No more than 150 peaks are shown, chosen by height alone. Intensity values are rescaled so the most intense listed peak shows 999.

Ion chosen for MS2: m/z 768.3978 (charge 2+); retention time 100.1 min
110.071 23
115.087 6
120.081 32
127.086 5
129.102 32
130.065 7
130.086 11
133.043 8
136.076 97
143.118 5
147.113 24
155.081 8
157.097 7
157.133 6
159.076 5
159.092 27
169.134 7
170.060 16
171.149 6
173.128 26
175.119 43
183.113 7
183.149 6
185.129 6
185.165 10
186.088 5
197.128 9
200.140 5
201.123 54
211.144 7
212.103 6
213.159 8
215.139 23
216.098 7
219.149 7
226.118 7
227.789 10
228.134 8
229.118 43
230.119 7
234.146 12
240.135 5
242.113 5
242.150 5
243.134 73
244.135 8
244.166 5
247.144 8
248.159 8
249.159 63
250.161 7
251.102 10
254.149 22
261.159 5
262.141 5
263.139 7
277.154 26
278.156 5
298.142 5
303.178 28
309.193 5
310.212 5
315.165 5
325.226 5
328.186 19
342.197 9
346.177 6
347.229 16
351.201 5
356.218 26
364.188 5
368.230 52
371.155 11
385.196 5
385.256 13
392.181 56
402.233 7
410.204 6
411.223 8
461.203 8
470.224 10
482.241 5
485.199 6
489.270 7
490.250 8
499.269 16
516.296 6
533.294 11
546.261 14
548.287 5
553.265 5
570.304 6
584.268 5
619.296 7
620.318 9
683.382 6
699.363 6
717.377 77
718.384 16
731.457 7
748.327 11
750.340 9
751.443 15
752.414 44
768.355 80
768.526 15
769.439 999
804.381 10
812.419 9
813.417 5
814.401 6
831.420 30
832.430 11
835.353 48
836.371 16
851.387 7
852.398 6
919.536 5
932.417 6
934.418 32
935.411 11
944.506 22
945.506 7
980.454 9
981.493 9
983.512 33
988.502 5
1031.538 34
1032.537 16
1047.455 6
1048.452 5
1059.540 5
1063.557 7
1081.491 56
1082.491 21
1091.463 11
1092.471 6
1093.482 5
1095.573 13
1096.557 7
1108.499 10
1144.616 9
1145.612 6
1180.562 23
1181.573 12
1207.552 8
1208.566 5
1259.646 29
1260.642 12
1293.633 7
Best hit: YLDLSLNPSGEVTK (prob. 99%)
Mods: none | Theoretical neutral mass: 1534.7879 Da | Mass error: -4.5 ppm | Matched intensity: 21% | Cleavages seen: 11 of 13 | Source protein: CD166 antigen (Alcam, Q61490) | Residues: 331-344 | Precursor neutral mass: 1534.781 Da
Peak identities: immonium Y at 136.076, y7 at 717.377, a2 at 249.159, b3 at 392.181, y10 at 1031.538, y1-H2O at 129.102, y8 at 831.420, y12 at 1259.646, b2 at 277.154, y1 at 147.113, y9 at 944.506, y7 isotope at 718.384, y10 isotope at 1032.537, y3 at 347.229, y12 isotope at 1260.642, y5 at 533.294, y1-NH3 at 130.086, internal PSGE at 371.155, y8 isotope at 832.430, internal PSGEV at 470.224, y6 at 620.318, y11 at 1144.616, y2 at 248.159, a2 isotope at 250.161, y9 isotope at 945.506, y7-H2O at 699.363, y8-NH3 at 814.401, y11 isotope at 1145.612, b2 isotope at 278.156, internal PSG at 242.113, a3 at 364.188, internal SLN at 315.165

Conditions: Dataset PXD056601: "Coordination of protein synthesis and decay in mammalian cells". In terms of species, the sample is from Mus musculus. The peptides result from digestion with trypsin. Mass spectrometer Orbitrap Exploris 480, fragmentation HCD.